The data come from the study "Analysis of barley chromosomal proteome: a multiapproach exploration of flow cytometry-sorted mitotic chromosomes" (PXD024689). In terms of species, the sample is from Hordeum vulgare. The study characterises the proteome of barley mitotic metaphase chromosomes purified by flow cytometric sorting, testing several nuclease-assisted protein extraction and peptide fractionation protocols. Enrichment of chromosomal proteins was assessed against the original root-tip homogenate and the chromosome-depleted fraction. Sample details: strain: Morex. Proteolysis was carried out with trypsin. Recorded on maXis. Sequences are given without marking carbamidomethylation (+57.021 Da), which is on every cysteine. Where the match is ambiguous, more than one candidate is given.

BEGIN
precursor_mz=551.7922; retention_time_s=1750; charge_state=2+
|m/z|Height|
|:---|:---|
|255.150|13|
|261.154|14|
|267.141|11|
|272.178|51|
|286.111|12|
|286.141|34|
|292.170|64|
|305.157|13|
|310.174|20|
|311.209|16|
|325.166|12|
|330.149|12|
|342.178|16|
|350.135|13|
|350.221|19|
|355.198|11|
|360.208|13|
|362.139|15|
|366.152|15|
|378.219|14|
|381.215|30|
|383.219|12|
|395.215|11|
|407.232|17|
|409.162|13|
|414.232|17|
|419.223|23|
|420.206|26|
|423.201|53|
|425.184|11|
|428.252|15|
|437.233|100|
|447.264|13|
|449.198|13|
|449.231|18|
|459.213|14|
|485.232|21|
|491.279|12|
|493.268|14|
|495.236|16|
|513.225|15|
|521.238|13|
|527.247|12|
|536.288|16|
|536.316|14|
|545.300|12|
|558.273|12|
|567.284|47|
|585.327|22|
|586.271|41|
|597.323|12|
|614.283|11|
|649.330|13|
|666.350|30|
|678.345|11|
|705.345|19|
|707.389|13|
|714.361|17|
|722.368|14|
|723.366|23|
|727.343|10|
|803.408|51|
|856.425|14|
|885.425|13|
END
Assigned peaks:
m/z 381.215: y3
m/z 567.284: y5
m/z 666.350: y6
m/z 803.408: y7
m/z 437.233: b3
m/z 722.368: b6
m/z 885.425: b7
m/z 649.330: y6-NH3
m/z 325.166: y6-NH3^2
m/z 419.223: b3-H2O
m/z 272.178: a2
m/z 286.141: internal VGE
m/z 350.135: internal GEY
m/z 350.221: internal LHV
m/z 423.201: internal HVGE
Assignment: WLHVGEYKA (0.99)
Mods: none
Molecular formula: C53H75N13O13
Monoisotopic mass: 1101.5607 Da
Error: +8.3 ppm
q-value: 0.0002
Order not fixed by the main ion series: W1-L2, G5-E6, K8-A9